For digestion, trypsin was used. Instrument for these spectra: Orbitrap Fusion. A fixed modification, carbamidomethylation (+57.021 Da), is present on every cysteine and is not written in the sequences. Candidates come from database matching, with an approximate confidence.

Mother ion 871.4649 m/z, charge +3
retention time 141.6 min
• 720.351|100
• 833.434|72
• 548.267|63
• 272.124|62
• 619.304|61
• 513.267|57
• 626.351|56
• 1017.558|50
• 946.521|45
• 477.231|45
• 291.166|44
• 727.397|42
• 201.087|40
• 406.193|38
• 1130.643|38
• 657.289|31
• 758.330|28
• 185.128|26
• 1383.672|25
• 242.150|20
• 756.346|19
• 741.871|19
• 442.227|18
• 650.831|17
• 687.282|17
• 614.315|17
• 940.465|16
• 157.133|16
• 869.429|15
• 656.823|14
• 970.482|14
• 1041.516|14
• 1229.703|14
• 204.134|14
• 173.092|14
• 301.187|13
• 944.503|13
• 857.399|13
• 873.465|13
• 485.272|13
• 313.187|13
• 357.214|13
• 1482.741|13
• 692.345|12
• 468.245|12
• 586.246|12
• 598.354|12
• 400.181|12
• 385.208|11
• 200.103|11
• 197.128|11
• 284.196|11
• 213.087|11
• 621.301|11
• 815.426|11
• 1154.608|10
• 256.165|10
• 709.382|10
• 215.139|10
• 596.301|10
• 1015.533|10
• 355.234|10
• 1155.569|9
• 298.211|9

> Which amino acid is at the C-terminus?
Lysine, K.

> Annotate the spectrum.
204.134 is y(2) +GK; 291.166 is y(3) +S; 406.193 is y(4) +D; 477.231 is y(5) +A; 548.267 is y(6) +A; 619.304 is y(7) +A; 720.351 is y(8) +T; 833.434 is y(9) +L; 946.521 is y(10) +L; 1017.558 is y(11) +A; 1130.643 is y(12) +L; 1229.703 is y(13) +V; 201.087 is b(2) +AE; 272.124 is b(3) +A; 385.208 is b(4) +L; 442.227 is b(5) +G; 513.267 is b(6) +A; 626.351 is b(7) +I; 727.397 is b(8) +T; 1383.672 is b(16); 1482.741 is b(17) +V; 815.426 is y(9)-H2O; 709.382 is b(8)-H2O; 173.092 is a(2); 357.214 is a(4); 485.272 is a(6); 598.354 is a(7); 157.133 is int(AL-CO); 185.128 is int(AL); 197.128 is int(IT-H2O); 200.103 is int(GAA); 213.087 is int(PD); 215.139 is int(IT); 242.150 is int(ALG); 284.196 is int(AVL); 298.211 is int(LAL); 313.187 is int(ALGA); 355.234 is int(LGAI)

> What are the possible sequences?
AEALGAITPDSTGGAAVLALLTAAADSGK - near certain, 99%

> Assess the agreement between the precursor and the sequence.
Since the calculated m/z is 871.4641, the error works out to +0.9 ppm.

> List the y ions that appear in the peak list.
y2, y3, y4, y5, y6, y7, y8, y9, y10, y11, y12 and y13.

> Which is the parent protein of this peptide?
Tetratricopeptide repeat-like domain-containing protein (SPO2330, Q5LR02, Ruegeria pomeroyi), residues 111 to 139.